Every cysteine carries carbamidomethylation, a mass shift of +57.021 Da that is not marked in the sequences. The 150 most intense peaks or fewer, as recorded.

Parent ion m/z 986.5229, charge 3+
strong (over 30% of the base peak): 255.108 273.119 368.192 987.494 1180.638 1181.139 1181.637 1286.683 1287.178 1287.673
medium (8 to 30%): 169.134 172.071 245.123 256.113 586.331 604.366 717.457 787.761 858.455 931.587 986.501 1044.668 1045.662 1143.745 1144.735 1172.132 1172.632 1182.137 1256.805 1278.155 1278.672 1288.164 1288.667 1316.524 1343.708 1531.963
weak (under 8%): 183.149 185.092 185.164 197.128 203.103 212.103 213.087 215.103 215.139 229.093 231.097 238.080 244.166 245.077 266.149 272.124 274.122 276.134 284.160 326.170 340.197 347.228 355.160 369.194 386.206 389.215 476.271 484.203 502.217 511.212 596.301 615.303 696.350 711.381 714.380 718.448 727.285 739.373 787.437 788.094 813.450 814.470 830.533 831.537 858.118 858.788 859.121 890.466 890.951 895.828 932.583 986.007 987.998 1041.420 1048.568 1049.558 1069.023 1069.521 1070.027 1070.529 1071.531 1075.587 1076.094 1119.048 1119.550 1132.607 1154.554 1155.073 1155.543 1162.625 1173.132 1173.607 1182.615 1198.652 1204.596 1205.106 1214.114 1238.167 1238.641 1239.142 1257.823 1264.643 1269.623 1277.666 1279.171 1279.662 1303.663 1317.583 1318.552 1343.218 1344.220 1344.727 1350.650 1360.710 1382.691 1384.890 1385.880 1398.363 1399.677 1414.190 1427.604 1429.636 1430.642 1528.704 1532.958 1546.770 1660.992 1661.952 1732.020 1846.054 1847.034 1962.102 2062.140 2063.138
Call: NGTIPDPNSTDNAEFQLVLTIIKESLK, 99%
Modified residues: none; Formula: C130H213N33O45; Monoisotopic mass: 2956.5393 Da; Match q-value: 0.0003; Order not fixed by the main ion series: N1-G2, P7-S9, T10-D11, S25-K27
Peak identities:
b2: 172.07
int. PD-CO: 185.09
int. TI-H2O: 197.13
int. PN: 212.10
int. PD: 213.09
int. TI: 215.14
a3: 245.12
b3-H2O: 255.11
b3-H2O isotope: 256.11
b3: 273.12
b3 isotope: 274.12
int. FQ: 276.13
int. IPD: 326.17
y3: 347.23
b4-H2O: 368.19
b4-H2O isotope: 369.19
b4: 386.21
int. FQL: 389.22
y4: 476.27
int. PDPNS: 511.21
y5: 604.37
y6: 717.46
y7: 830.53
y7 isotope: 831.54
y8: 931.59
y8 isotope: 932.58
y9: 1044.67
y10: 1143.75
y21-NH3 2+: 1172.13
y21-NH3 2+ isotope: 1172.63
y21-NH3 2+ 2nd isotope: 1173.13
y21 2+: 1180.64
y21 2+ isotope: 1181.14
y21 2+ 2nd isotope: 1181.64
y21 2+ 3rd isotope: 1182.14
y22 2+: 1238.17
y11: 1256.81
y23-H2O 2+: 1277.67
y23-NH3 2+: 1278.16
y23 2+: 1286.68
y23 2+ isotope: 1287.18
y23 2+ 2nd isotope: 1287.67
y24 2+: 1343.22
y12: 1384.89
y13: 1531.96
y13 isotope: 1532.96
y14: 1660.99
y15: 1732.02
y16: 1846.05
y18: 2062.14
y18 isotope: 2063.14

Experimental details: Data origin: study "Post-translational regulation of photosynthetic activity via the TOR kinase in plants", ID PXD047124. Material from Nicotiana benthamiana was analysed. Peptides were generated by digestion with trypsin. The mass spectrometer used was Q Exactive, with HCD as the fragmentation method.